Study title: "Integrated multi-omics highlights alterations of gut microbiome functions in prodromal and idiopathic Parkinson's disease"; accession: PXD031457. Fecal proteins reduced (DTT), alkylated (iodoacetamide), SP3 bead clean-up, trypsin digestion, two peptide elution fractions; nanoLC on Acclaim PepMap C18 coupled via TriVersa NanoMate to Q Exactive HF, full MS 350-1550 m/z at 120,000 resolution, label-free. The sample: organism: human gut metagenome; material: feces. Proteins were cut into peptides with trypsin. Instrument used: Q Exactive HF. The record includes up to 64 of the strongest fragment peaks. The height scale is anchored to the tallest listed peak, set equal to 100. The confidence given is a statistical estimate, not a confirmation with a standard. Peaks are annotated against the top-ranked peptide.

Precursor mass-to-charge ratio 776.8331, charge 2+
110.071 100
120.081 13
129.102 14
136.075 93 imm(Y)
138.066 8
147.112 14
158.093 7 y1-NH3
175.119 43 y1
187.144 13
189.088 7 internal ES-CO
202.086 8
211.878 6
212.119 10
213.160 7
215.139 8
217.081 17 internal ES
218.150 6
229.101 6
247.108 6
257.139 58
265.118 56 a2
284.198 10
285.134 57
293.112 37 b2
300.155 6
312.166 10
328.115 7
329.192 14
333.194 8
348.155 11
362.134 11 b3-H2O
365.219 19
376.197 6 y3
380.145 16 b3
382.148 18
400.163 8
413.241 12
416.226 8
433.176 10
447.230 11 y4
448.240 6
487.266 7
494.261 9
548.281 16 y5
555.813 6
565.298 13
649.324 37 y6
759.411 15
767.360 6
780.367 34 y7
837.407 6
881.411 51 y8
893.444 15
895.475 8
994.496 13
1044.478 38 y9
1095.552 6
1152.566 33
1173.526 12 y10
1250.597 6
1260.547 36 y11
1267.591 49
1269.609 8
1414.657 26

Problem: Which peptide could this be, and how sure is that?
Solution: {"YESEYTMTTANSR": "high"}
Probable second peptide in the scan: HFDGTTGSVYASPGR, charge 2, m/z 776.36; its peaks: 285.134 [b2], 329.192 [y3], 400.163 [b3], 416.226 [y4], 893.444 [y9], 994.496 [y10], 1152.566 [y12], 1267.591 [y13], 1414.657 [y14]